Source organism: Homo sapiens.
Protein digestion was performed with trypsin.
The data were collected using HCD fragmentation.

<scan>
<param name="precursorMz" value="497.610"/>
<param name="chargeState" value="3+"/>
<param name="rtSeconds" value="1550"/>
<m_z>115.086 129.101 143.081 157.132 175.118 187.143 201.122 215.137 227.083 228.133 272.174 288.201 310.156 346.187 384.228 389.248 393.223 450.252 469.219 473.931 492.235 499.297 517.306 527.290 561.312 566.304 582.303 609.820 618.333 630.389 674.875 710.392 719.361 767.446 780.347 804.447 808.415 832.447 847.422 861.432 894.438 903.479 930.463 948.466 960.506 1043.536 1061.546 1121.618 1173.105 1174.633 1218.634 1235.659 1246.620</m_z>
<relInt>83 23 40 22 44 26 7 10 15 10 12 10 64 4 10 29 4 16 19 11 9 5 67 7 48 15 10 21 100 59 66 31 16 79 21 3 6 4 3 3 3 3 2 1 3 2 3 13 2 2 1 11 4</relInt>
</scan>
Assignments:
- 175.118: y1
- 288.201: y2
- 389.248: y3
- 517.306: y4
- 630.389: y5
- 767.446: y6
- 384.228: y6²⁺
- 1121.618: y7
- 561.312: y7²⁺
- 1235.659: y8
- 618.333: y8²⁺
- 674.875: y9²⁺
- 450.252: y9³⁺
- 710.392: y10²⁺
- 473.931: y10³⁺
- 143.081: b2
- 861.432: b6
- 499.297: y4-H2O
- 1218.634: y8-NH3
- 609.820: y8-NH3²⁺
- 115.086: a2
- 187.143: internal-TL-CO
- 215.137: internal-TL
- 228.133: internal-IN
- 469.219: internal-NK(bio)
- 492.235: internal-K(bio)H
- 582.303: internal-INK(bio)
- 719.361: internal-INK(bio)H
Sequence: AAINK(bio)HIQTLR
Est. probability: 90%
Runners-up: n/a
Calculated monoisotopic mass: 1489.8188 Da
Explained intensity: 78%
Protein's organism: Escherichia coli